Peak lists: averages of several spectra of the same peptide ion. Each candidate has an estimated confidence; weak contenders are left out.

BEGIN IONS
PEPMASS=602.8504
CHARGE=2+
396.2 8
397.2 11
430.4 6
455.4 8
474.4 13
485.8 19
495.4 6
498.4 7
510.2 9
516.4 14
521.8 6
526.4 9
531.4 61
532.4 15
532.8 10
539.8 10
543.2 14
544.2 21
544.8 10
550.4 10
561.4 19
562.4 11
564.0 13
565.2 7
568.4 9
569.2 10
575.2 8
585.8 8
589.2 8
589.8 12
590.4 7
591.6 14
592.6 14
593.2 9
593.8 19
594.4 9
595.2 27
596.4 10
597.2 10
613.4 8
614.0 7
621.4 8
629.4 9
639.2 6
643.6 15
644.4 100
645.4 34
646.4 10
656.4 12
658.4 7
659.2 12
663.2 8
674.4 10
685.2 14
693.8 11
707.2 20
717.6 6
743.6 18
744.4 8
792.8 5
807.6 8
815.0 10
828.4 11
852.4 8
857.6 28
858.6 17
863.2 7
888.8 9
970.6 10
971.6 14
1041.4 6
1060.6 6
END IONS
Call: FSINVIGDVIK 99%
Molecular formula: C56H93N13O16 | Residues the ladder does not order: F1-S2, D8-K11
Peak identities:
* 474.4 = y4
* 531.4 = y5
* 644.4 = y6
* 743.6 = y7
* 857.6 = y8
* 970.6 = y9
* 561.4 = b5
* 674.4 = b6
* 656.4 = b6-H2O
* 532.4 = y5 isotope
* 645.4 = y6 isotope
* 744.4 = y7 isotope
* 858.6 = y8 isotope

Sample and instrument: Organism of origin: Danio rerio. Peptides were fragmented with CID. Fragment tolerance: 0.5 m/z.